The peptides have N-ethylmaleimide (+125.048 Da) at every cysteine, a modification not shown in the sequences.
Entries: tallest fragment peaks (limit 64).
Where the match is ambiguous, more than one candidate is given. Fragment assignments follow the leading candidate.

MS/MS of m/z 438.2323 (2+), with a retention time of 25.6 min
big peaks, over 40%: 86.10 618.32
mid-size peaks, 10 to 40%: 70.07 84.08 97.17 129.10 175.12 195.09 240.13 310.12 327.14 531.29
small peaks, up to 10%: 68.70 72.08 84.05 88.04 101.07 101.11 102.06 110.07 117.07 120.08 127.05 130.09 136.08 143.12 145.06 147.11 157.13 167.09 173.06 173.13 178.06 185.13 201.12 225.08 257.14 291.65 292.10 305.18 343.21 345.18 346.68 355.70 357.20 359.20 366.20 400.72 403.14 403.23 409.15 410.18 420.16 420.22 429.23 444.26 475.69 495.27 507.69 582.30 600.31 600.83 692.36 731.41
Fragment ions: {"70.07": "imm. P", "86.10": "imm. L/I", "117.07": "a2+", "127.05": "b2-H2O+", "145.06": "b2+", "173.13": "int. SL-CO", "175.12": "y1+", "201.12": "int. SL", "240.13": "b3-H2O+", "257.14": "y5-H2O++", "343.21": "y3+", "345.18": "b4+", "357.20": "y7-H2O++", "366.20": "y7++", "400.72": "y8-H2O++", "429.23": "precursor-H2O++", "444.26": "y4+", "531.29": "y5+", "600.31": "y6-H2O+", "618.32": "y6+", "731.41": "y7+"}
Best candidate: GSLSSTPAR - almost certain
PTMs: none | Calculated mass: 874.4508 Da | Protein match: Ensconsin, isoform F (ens, A8JNK1) | Protein positions: 363-371

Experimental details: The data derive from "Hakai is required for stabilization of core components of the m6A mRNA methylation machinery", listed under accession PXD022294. The sample was obtained from Drosophila melanogaster. Recorded for this sample: strain: S2R+; material: cells; genotype: control knockdown (lacZ dsRNA). Proteolysis: trypsin. Acquired on Q Exactive Plus with HCD.